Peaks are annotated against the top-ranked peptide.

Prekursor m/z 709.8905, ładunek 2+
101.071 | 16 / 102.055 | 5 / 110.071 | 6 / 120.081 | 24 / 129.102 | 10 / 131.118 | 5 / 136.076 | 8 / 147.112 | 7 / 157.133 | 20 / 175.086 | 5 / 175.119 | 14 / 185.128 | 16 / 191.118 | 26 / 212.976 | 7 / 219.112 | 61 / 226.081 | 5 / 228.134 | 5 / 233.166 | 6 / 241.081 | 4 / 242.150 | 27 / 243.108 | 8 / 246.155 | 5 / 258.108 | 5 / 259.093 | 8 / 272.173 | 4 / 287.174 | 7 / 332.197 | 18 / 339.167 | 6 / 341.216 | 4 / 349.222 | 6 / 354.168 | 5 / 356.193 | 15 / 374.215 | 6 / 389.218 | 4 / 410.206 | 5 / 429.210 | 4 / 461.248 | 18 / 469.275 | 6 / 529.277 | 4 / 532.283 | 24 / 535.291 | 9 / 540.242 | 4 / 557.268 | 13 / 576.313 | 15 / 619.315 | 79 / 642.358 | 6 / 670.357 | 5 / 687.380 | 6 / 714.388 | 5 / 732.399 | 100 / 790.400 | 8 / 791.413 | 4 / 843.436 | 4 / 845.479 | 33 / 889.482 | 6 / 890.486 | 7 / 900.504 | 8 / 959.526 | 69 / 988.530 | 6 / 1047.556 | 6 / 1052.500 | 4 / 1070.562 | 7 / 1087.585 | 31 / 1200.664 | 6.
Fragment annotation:
732.399  y7
619.315  y6
959.526  y9
219.112  b2
845.479  y8
1087.585  y10
242.150  internal LQ
191.118  a2
532.283  y5
120.081  immonium F
461.248  y4
332.197  b3
101.071  immonium Q
356.193  internal LQN
175.119  y1
557.268  b5-NH3
535.291  y10-H2O^2
243.108  internal QN
1070.562  y10-NH3
1200.664  y11
687.380  b6
374.215  y3
469.275  internal LQNL
670.357  b6-NH3
228.134  internal NL
246.155  y2
714.388  y7-H2O
341.216  internal NLL
389.218  internal FLQ
Potential peptides:
1. AFLQNLLSASQAR [99%]
Modifications: none
Precursor mass error: -0.9 ppm
Explained intensity: 73%
Protein's organism: Bos taurus
Observed mass: 1417.766 Da

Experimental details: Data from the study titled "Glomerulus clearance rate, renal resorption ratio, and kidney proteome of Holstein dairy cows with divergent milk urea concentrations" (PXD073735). Sample origin: Bos taurus. Conditions of this sample: strain: German Holstein; material: kidney cortex and medulla; medium: total mixed ration, 15% crude protein. Cleavage enzyme: trypsin. Measurements were performed with Q Exactive HF as the instrument.